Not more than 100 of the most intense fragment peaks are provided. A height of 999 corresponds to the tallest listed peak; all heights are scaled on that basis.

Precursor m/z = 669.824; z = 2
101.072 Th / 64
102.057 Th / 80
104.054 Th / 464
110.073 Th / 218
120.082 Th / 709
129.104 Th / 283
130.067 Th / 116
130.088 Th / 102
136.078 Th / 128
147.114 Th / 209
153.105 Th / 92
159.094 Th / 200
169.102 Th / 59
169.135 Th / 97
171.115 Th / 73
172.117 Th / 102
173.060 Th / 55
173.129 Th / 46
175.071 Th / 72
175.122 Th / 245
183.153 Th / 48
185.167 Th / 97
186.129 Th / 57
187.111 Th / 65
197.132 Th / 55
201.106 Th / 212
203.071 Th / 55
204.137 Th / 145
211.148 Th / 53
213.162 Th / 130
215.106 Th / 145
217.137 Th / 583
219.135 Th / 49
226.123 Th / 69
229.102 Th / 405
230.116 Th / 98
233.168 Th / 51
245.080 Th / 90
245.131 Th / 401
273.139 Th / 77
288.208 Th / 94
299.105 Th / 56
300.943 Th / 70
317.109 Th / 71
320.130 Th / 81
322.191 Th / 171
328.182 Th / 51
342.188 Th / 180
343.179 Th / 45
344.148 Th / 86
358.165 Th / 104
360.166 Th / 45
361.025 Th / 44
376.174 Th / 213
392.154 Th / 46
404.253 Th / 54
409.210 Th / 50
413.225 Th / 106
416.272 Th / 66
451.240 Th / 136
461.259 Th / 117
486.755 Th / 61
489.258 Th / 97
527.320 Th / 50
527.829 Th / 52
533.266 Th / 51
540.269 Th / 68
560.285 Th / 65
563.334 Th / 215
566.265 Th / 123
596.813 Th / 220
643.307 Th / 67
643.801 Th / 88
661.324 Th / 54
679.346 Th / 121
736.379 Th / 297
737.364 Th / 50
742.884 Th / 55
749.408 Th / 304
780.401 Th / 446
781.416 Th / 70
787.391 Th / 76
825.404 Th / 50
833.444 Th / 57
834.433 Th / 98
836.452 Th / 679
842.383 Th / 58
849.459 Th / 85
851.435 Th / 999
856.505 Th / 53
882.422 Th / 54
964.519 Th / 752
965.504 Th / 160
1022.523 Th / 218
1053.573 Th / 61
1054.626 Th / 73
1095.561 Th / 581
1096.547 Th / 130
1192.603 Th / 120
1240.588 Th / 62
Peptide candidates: {"DSNWSWFQLR": "very high, 99%"}
Intensity explained: 21% | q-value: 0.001 | Protein match: ADP-ribosylation factor GTPase-activating protein 3 (ARFGAP3, Q9NP61) | Residues: 68-77 | Organism: Homo sapiens | Precursor neutral mass: 1337.633 Da | Peptide ends: one end was not made by the enzyme | Order not shown by the fragments: D1-S2
Annotation:
  120.082 F immonium
  836.452 y6
  749.408 y5
  175.122 y1
  1022.523 y7
  563.334 y4
  159.094 W immonium
  288.208 y2
  175.071 a2
  317.109 b3
  416.272 y3
  560.285 y8-17^2
  101.072 Q immonium
  299.105 b3-18
  203.071 b2

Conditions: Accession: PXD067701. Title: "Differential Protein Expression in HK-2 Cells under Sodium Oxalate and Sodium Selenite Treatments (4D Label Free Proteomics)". Derived from Homo sapiens. The sample: strain: HK-2; material: cells. Digestion was done with trypsin. Note that the data were acquired on Q Exactive with HCD fragmentation.